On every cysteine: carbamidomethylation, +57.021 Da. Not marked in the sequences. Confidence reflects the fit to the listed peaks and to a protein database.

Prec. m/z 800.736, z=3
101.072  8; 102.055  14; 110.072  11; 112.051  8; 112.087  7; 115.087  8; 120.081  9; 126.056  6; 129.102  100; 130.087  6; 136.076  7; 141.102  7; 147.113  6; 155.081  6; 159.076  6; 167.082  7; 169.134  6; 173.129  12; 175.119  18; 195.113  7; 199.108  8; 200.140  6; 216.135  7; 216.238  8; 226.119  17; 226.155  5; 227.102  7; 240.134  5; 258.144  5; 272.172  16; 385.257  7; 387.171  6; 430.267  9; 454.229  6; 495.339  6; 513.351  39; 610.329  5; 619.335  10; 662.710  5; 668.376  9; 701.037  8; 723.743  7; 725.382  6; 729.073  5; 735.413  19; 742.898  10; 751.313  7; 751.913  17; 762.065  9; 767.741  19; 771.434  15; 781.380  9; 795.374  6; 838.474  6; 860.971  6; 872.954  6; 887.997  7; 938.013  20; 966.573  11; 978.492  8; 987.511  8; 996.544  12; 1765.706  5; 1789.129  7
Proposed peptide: unidentified
Neutral mass: 2399.186 Da

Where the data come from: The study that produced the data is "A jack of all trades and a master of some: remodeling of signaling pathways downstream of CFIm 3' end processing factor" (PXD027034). Sample source (organism): Homo sapiens. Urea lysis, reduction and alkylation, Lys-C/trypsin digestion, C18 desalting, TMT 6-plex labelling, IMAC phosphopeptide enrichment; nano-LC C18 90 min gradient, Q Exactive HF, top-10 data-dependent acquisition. The sample: material: cultured cells (cell line). Mass spectrometer used: Q Exactive HF.